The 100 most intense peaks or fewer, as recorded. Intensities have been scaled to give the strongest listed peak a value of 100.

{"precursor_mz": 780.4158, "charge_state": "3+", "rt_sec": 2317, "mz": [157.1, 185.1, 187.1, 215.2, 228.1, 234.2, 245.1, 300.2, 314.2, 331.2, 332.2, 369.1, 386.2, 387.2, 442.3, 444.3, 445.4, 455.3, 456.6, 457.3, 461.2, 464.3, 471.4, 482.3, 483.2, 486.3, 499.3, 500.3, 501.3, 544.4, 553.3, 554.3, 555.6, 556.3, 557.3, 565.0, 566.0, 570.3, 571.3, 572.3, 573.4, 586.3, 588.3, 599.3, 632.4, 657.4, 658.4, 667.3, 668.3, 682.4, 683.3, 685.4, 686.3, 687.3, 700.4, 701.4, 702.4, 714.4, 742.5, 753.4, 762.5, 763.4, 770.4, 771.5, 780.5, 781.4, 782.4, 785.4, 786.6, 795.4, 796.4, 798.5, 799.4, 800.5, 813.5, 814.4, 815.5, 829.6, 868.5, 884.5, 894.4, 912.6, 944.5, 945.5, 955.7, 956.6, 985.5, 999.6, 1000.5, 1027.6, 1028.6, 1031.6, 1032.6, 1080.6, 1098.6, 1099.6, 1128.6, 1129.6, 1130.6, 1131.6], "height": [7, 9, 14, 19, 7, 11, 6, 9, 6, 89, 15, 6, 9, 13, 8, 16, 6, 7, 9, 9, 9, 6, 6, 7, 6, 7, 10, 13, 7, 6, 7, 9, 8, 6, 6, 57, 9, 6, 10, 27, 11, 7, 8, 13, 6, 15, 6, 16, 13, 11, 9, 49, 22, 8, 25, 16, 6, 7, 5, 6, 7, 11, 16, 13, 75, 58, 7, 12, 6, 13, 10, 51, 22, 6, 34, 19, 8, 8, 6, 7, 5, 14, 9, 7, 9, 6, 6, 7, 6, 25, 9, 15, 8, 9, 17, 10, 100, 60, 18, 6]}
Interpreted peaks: 234.2 (y2) | 331.2 (y3) | 444.3 (y4) | 685.4 (y6) | 742.5 (y7) | 829.6 (y8) | 944.5 (y9) | 1031.6 (y10) | 1128.6 (y11) | 565.0 (y11 2+) | 714.4 (y14 2+) | 215.2 (b2) | 442.3 (b4) | 571.3 (b5) | 700.4 (b6) | 813.5 (b7) | 912.6 (b8) | 1027.6 (b9) | 1098.6 (b10) | 553.3 (b5-H2O) | 554.3 (b5-NH3) | 682.4 (b6-H2O) | 795.4 (b7-H2O) | 1080.6 (b10-H2O) | 187.1 (a2) | 999.6 (a9) | 445.4 (y4 13C) | 686.3 (y6 13C) | 814.4 (b7 13C) | 945.5 (y9 13C) | 1028.6 (b9 13C) | 1032.6 (y10 13C) | 1099.6 (b10 13C) | 1129.6 (y11 13C)
Ranked matches: {"TLVQEEIVDAIPSDSGQLIPSK": "secure"}
Chemical formula: C102H171N25O37
Error: -0.5 ppm
Intensity explained: 49%
Bond coverage: 17 of 21

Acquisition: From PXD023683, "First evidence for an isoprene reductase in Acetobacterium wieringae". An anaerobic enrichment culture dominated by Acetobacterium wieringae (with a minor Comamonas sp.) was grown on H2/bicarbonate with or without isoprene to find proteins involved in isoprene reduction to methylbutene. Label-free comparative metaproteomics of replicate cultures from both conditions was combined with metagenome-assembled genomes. Sample details: organism: enrichment culture (Acetobacterium wieringae and Comamonas sp.); material: cells; medium: H2/bicarbonate minimal medium; treatment: no isoprene; time: 10 days. Enzymatic digestion was performed using trypsin. Instrument and fragmentation method: Orbitrap Fusion Lumos, HCD. Expect fragment mass errors of up to 0.5 m/z.